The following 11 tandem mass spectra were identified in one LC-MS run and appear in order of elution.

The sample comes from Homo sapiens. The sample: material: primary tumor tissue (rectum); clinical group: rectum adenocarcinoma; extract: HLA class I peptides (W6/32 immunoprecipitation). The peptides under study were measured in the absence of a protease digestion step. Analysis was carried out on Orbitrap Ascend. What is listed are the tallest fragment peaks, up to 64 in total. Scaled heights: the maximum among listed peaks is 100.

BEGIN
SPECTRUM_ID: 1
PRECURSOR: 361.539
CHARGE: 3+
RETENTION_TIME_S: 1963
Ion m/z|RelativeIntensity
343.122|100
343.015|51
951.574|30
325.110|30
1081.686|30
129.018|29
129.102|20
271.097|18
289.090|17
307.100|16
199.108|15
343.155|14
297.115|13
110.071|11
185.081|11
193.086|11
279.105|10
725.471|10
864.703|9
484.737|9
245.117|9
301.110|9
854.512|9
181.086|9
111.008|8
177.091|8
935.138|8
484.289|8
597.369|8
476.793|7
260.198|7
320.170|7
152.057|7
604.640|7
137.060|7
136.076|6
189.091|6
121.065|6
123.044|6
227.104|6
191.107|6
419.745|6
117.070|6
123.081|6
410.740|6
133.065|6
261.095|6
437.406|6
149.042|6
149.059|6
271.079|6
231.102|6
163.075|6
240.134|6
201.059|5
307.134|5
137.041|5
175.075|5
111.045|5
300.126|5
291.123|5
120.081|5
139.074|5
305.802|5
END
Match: MPEKLSHKL [highly likely]
PTMs: none
Calculated monoisotopic mass: 1081.5954 Da
Explained intensity: 11%
Bonds covered: 6 of 8
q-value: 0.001
Measured neutral mass: 1081.595 Da
Order taken from the database: S6-H7, K8-L9
Ions assigned:
| m/z | ion |
|---|---|
| 110.071 | immonium H |
| 260.198 | y(2) |
| 484.289 | y(4) |
| 597.369 | y(5) |
| 725.471 | y(6) |
| 854.512 | y(7) |
| 951.574 | y(8) |

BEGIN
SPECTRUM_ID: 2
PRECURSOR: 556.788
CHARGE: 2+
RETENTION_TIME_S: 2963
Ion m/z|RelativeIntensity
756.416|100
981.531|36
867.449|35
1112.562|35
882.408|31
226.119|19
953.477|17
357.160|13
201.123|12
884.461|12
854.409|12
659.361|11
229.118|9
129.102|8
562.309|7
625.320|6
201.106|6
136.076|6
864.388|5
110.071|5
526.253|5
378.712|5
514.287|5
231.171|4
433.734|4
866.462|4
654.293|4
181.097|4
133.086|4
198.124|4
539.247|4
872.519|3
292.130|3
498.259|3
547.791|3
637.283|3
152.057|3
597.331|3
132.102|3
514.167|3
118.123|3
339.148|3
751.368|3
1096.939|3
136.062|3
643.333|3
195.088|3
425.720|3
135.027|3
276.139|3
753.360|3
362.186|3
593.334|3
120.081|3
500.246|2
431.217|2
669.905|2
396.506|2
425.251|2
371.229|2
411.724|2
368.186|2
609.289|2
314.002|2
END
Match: MPQPPHGHVL [almost certain]
PTMs: none
Calculated monoisotopic mass: 1111.5597 Da
Explained intensity: 68%
Bonds covered: 7 of 9
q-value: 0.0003
Measured neutral mass: 1111.561 Da
Order taken from the database: P2-Q3, G7-H8
Ions assigned:
| m/z | ion |
|---|---|
| 110.071 | immonium H |
| 132.102 | y(1) |
| 195.088 | HG internal |
| 198.124 | PQ-CO internal |
| 201.106 | a(2) |
| 226.119 | PQ internal |
| 231.171 | y(2) |
| 339.148 | b(3)-H2O |
| 357.160 | b(3) |
| 378.712 | y(7)^2+ |
| 425.251 | y(4) |
| 431.217 | HGHV internal |
| 526.253 | PPHGH internal |
| 562.309 | y(5) |
| 625.320 | PPHGHV internal |
| 659.361 | y(6) |
| 756.416 | y(7) |
| 854.409 | a(8) |
| 864.388 | b(8)-H2O |
| 867.449 | y(8)-NH3 |
| 882.408 | b(8) |
| 981.531 | y(9) |
| 1112.562 | precursor |

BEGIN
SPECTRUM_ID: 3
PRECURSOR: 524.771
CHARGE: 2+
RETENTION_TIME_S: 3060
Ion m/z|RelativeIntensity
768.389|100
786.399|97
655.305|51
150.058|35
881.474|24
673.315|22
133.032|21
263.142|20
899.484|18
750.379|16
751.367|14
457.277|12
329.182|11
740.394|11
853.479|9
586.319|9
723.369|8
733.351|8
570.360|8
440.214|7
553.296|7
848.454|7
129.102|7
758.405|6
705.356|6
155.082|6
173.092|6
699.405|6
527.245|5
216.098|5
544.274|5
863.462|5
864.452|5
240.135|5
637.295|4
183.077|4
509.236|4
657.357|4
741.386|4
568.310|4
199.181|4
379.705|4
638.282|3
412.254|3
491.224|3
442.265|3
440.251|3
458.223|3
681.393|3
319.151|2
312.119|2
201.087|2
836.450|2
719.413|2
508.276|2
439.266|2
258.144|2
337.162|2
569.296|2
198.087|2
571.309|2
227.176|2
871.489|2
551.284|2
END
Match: EAEKSQLIM [almost certain]
PTMs: none
Calculated monoisotopic mass: 1047.5270 Da
Explained intensity: 70%
Bonds covered: 6 of 8
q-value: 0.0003
Measured neutral mass: 1047.527 Da
Order taken from the database: E1-A2, S5-Q6
Ions assigned:
| m/z | ion |
|---|---|
| 150.058 | y(1) |
| 173.092 | a(2) |
| 183.077 | b(2)-H2O |
| 198.087 | SQ-H2O internal |
| 199.181 | LI-CO internal |
| 201.087 | b(2) |
| 216.098 | SQ internal |
| 227.176 | LI internal |
| 240.135 | EK-H2O internal |
| 258.144 | EK internal |
| 263.142 | y(2) |
| 312.119 | b(3)-H2O |
| 329.182 | AEK internal |
| 337.162 | b(6)^2+ |
| 440.214 | b(4)-H2O |
| 442.265 | SQLI internal |
| 457.277 | KSQL internal |
| 458.223 | b(4) |
| 527.245 | b(5)-H2O |
| 655.305 | b(6)-H2O |
| 673.315 | b(6) |
| 719.413 | y(6) |
| 758.405 | a(7) |
| 768.389 | b(7)-H2O |
| 786.399 | b(7) |
| 848.454 | y(7) |
| 871.489 | a(8) |
| 881.474 | b(8)-H2O |
| 899.484 | b(8) |

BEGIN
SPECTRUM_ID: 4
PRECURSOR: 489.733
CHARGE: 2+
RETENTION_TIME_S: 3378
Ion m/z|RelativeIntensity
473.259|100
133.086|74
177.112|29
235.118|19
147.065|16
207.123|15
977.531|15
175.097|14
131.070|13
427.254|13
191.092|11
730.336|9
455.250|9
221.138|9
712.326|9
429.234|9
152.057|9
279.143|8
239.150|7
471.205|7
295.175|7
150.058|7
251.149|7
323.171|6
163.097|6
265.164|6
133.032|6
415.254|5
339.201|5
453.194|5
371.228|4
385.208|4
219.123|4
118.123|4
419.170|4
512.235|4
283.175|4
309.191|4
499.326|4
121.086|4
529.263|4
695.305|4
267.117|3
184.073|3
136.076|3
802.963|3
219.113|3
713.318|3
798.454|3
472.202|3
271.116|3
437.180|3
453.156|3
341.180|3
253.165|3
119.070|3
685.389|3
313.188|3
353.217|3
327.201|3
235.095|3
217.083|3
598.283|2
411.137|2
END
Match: QALDTSNVM [highly likely]
PTMs: none
Calculated monoisotopic mass: 977.4488 Da
Explained intensity: 8%
Bonds covered: 4 of 8
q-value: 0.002
Measured neutral mass: 977.451 Da
Order taken from the database: Q1-L3, D4-T5, S6-N7
Ions assigned:
| m/z | ion |
|---|---|
| 150.058 | y(1) |
| 295.175 | b(3)-H2O |
| 313.188 | b(3) |
| 512.235 | b(5)-NH3 |
| 529.263 | b(5) |
| 598.283 | b(6)-H2O |
| 712.326 | b(7)-H2O |
| 713.318 | b(7)-NH3 |
| 730.336 | b(7) |

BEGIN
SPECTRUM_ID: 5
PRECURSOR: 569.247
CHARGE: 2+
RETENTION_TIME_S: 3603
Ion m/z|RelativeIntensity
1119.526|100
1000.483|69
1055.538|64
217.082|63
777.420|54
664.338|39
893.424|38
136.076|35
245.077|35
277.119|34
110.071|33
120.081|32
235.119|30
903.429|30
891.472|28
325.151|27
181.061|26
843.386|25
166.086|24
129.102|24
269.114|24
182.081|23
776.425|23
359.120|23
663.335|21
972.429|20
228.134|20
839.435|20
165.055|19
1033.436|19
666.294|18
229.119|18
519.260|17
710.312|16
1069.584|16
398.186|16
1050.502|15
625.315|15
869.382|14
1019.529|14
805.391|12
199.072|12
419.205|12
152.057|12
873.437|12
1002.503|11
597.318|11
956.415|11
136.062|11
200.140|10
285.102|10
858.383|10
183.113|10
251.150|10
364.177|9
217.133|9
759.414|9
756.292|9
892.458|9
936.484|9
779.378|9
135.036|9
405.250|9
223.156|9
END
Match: DENLM(ox)HISY [almost certain]
PTMs: oxidation on M5
Calculated monoisotopic mass: 1136.4808 Da
Explained intensity: 26%
Bonds covered: 7 of 8
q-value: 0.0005
Measured neutral mass: 1136.479 Da
Order taken from the database: D1-E2
Ions assigned:
| m/z | ion |
|---|---|
| 110.071 | immonium H |
| 136.076 | immonium Y |
| 182.081 | y(1) |
| 217.082 | a(2) |
| 245.077 | b(2) |
| 269.114 | y(2) |
| 359.120 | b(3) |
| 398.186 | LM(ox)H internal |
| 519.260 | y(4) |
| 666.294 | y(5) |
| 756.292 | b(6) |
| 779.378 | y(6) |
| 869.382 | b(7) |
| 893.424 | y(7) |
| 956.415 | b(8) |

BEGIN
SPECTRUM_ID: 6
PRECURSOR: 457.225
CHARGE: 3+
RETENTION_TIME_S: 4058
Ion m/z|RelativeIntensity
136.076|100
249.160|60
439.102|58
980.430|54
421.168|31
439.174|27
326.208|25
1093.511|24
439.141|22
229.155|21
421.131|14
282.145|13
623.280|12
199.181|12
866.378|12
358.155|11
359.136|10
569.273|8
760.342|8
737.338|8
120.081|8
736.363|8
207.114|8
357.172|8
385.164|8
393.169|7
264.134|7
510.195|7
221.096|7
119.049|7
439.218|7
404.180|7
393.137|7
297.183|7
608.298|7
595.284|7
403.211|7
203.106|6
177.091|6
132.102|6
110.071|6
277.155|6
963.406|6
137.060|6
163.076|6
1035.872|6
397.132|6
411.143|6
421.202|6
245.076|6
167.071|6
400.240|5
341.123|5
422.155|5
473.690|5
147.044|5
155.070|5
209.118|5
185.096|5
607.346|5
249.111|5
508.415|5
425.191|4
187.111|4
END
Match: YLINEEHIHMA [almost certain]
PTMs: none
Calculated monoisotopic mass: 1368.6496 Da
Explained intensity: 39%
Bonds covered: 7 of 10
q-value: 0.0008
Measured neutral mass: 1368.653 Da
Order taken from the database: Y1-L2, H7-I8, M10-A11
Ions assigned:
| m/z | ion |
|---|---|
| 110.071 | immonium H |
| 136.076 | immonium Y |
| 221.096 | y(2) |
| 249.160 | a(2) |
| 277.155 | b(2) |
| 358.155 | y(3) |
| 510.195 | NEEH internal |
| 595.284 | y(10)-NH3^2+ |
| 608.298 | y(5) |
| 737.338 | y(6) |
| 866.378 | y(7) |
| 963.406 | y(8)-NH3 |
| 980.430 | y(8) |
| 1093.511 | y(9) |

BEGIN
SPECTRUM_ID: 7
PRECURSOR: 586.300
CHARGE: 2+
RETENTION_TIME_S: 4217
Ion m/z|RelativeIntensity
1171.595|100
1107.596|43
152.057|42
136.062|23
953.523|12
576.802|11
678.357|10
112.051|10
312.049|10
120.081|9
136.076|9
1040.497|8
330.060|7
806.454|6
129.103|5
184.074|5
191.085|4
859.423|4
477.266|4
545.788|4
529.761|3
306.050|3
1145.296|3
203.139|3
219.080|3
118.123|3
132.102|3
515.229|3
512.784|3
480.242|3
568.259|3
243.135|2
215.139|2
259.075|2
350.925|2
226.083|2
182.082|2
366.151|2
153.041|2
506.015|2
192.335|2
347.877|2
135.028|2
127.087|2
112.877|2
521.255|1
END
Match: M(ox)AFKDRFQL [almost certain]
PTMs: oxidation on M1
Calculated monoisotopic mass: 1170.5856 Da
Explained intensity: 43%
Bonds covered: 5 of 8
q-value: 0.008
Measured neutral mass: 1170.585 Da
Order taken from the database: D5-Q8
Ions assigned:
| m/z | ion |
|---|---|
| 120.081 | immonium F |
| 132.102 | y(1) |
| 191.085 | a(2) |
| 219.080 | b(2) |
| 243.135 | y(2)-NH3 |
| 366.151 | b(3) |
| 477.266 | y(7)^2+ |
| 512.784 | y(8)^2+ |
| 678.357 | y(5) |
| 806.454 | y(6) |
| 953.523 | y(7) |
| 1040.497 | b(8) |
| 1171.595 | precursor |

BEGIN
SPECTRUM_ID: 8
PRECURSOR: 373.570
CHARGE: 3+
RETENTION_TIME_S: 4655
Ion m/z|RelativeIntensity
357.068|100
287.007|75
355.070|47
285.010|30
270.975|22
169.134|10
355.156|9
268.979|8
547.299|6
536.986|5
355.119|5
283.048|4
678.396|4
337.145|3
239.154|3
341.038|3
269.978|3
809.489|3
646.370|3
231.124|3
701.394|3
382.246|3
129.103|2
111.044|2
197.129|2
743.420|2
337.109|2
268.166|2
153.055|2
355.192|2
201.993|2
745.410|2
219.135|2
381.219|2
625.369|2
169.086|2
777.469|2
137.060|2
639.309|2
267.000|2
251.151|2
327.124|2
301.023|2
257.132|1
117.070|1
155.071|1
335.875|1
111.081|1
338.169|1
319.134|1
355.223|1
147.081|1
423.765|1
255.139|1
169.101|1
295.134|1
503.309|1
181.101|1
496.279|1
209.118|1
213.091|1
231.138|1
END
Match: LPVALDKHIL [highly likely]
PTMs: none
Calculated monoisotopic mass: 1117.6859 Da
Explained intensity: 2%
Bonds covered: 4 of 9
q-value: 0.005
Measured neutral mass: 1117.688 Da
Order taken from the database: P2-V3, A4-L5, D6-K7, H8-L10
Ions assigned:
| m/z | ion |
|---|---|
| 335.875 | y(9)^3+ |
| 382.246 | y(3) |
| 503.309 | y(9)^2+ |
| 625.369 | y(5) |
| 809.489 | y(7) |

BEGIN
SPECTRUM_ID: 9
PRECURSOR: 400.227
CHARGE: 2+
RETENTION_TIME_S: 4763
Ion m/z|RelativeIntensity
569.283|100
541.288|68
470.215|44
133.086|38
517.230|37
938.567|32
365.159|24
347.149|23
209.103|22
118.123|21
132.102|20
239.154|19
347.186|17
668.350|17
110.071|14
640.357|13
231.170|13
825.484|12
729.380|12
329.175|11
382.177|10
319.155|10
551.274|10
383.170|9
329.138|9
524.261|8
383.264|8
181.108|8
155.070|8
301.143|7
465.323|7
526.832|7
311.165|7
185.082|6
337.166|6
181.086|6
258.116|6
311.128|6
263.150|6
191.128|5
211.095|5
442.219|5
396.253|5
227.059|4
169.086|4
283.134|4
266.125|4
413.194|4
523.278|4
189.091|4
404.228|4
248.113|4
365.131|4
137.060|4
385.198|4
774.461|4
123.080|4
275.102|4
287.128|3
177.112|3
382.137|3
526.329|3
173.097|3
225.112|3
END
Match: HAGFGVVL [almost certain]
PTMs: none
Calculated monoisotopic mass: 798.4388 Da
Explained intensity: 44%
Bonds covered: 6 of 7
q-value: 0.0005
Measured neutral mass: 798.439 Da
Order taken from the database: H1-A2
Ions assigned:
| m/z | ion |
|---|---|
| 110.071 | immonium H |
| 132.102 | y(1) |
| 181.108 | a(2) |
| 209.103 | b(2) |
| 231.170 | y(2) |
| 248.113 | b(3)-H2O |
| 266.125 | b(3) |
| 385.198 | a(4) |
| 413.194 | b(4) |
| 442.219 | a(5) |
| 470.215 | b(5) |
| 541.288 | a(6) |
| 551.274 | b(6)-H2O |
| 569.283 | b(6) |
| 640.357 | a(7) |
| 668.350 | b(7) |

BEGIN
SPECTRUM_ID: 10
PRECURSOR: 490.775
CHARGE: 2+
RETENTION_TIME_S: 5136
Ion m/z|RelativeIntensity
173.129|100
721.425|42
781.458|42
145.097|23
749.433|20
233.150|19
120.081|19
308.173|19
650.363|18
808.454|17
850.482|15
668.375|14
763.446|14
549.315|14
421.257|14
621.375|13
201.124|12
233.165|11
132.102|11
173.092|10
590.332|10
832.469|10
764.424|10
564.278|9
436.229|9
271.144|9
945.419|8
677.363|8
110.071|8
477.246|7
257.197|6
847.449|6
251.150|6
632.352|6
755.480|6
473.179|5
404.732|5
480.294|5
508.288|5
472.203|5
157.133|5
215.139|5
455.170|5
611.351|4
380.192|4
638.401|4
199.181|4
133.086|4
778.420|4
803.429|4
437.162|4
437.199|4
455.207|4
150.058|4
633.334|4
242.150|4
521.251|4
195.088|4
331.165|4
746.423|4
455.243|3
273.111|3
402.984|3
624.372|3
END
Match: TASPLEHIL [almost certain]
PTMs: none
Calculated monoisotopic mass: 979.5338 Da
Explained intensity: 17%
Bonds covered: 4 of 8
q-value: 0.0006
Measured neutral mass: 979.535 Da
Order taken from the database: T1-A2, L5-I8
Ions assigned:
| m/z | ion |
|---|---|
| 110.071 | immonium H |
| 132.102 | y(1) |
| 145.097 | a(2) |
| 173.092 | b(2) |
| 404.732 | y(7)^2+ |
| 624.372 | y(5) |
| 721.425 | y(6) |
| 808.454 | y(7) |
Another precursor seems to contribute: SLIGHLQTL, 2+, precursor 491.29. Ions: b(2) 201.124, y(2) 233.150, b(5) 508.288, y(5) 611.351, b(6) 621.375, y(6) 668.375, b(7) 749.433, y(7) 781.458, b(8) 850.482

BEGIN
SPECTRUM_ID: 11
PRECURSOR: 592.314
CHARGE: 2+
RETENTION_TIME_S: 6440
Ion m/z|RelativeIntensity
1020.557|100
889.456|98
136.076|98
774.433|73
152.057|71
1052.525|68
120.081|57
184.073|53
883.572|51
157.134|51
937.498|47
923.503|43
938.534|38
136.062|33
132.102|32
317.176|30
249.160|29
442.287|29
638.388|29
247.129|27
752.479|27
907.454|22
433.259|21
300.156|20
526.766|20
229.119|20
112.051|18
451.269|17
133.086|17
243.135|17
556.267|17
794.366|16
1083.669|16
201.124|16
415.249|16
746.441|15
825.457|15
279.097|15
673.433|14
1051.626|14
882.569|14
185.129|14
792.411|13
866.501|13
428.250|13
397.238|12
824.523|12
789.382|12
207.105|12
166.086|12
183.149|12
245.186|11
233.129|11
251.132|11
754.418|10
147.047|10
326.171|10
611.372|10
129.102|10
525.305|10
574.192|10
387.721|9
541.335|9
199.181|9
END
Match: YPMRILYDL [almost certain]
PTMs: none
Calculated monoisotopic mass: 1182.6107 Da
Explained intensity: 34%
Bonds covered: 5 of 8
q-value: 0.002
Measured neutral mass: 1182.613 Da
Order taken from the database: M3-L6
Ions assigned:
| m/z | ion |
|---|---|
| 132.102 | y(1) |
| 136.076 | immonium Y |
| 229.119 | y(2)-H2O |
| 233.129 | a(2) |
| 247.129 | y(2) |
| 387.721 | b(6)^2+ |
| 526.766 | b(8)^2+ |
| 611.372 | PMRIL internal |
| 746.441 | a(6) |
| 774.433 | b(6) |
| 923.503 | y(7) |
| 937.498 | b(7) |
| 1020.557 | y(8) |
| 1052.525 | b(8) |